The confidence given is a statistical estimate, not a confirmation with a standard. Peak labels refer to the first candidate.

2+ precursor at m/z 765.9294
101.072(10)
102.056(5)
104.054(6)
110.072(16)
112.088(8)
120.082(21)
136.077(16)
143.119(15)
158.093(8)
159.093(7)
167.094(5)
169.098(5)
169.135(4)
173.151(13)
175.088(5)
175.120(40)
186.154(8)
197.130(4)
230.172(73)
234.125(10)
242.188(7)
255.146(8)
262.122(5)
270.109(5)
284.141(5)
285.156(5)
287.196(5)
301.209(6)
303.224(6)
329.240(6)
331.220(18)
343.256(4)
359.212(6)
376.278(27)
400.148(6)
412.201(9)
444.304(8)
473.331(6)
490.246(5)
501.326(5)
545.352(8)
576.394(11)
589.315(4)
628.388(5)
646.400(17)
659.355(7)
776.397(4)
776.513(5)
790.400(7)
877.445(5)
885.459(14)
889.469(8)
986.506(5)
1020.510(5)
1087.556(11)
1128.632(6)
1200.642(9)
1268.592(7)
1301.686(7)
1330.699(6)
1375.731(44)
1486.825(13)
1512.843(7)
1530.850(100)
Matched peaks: y1 175.120, y7 885.459, y8 986.506, y9 1087.556, y10 1200.642, b1 331.220, b2 444.304, b3 545.352, b4 646.400, b8 1128.632, y1-NH3 158.093, b4-H2O 628.388, a1 303.224, prec 1530.850, PWQ internal 412.201, immonium Q 101.072, immonium E 102.056, immonium R-NH3 112.088, immonium W 159.093, intact tag 230.172
Leading candidate: (tmt)-TLTTPWQAVER
Match confidence: 99%
PTMs: a TMT 6/10/11-plex tag on the N-terminus; Error: +2.5 ppm; Intensity explained: 49%; Bonds covered: 6 of 10; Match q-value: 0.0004; Protein: Molybdopterin adenylyltransferase (mog, Q0K885); Location: 47-57

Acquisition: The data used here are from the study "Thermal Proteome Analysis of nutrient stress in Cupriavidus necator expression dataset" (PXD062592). The sample material stems from Cupriavidus necator H16. The sample: strain: H16; material: cells. Cleavage enzyme: trypsin. The instrument in this experiment was Q Exactive. These are deconvoluted peaks, so an ion of higher charge, the precursor included, can appear at its 1+ m/z.